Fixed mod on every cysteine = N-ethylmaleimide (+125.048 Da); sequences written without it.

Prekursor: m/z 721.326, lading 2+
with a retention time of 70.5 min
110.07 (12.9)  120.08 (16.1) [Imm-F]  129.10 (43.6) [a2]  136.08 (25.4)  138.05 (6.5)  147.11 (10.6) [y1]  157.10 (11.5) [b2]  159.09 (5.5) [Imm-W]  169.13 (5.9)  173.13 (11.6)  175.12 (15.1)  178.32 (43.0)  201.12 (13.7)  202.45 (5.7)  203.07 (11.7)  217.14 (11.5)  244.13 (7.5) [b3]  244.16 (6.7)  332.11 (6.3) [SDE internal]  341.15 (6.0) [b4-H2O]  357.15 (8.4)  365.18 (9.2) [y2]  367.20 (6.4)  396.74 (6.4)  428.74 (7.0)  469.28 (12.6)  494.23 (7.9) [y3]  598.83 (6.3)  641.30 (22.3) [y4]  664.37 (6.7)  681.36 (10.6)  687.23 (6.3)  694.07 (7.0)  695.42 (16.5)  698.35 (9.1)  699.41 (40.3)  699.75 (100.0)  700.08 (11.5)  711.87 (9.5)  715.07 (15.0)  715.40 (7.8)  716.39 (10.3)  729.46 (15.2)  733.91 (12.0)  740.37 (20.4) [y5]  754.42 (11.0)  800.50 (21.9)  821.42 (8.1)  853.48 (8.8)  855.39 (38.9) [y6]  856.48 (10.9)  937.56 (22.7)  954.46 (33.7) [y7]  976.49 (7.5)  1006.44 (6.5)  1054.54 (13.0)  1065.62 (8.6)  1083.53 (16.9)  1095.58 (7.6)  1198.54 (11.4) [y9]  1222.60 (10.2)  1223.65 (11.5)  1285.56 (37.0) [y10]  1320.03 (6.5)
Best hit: GVSDEVDVFEW[Dioxidation]K
Estimated probability: 90%
Close rivals: n/a
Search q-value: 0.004 | Observed mass: 1440.637 Da

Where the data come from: The study's record names Yarrowia lipolytica and Rhodotorula toruloides. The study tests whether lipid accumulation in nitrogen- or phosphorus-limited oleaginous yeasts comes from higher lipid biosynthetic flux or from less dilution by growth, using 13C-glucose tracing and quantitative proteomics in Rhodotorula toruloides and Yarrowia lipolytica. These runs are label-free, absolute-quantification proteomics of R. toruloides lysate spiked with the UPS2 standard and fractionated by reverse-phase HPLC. Conditions of this sample: strain: IFO0880; material: cells; method: label-free data-dependent acquisition, Orbitrap Fusion Lumos. Digestion was done with trypsin. Fragmented by HCD.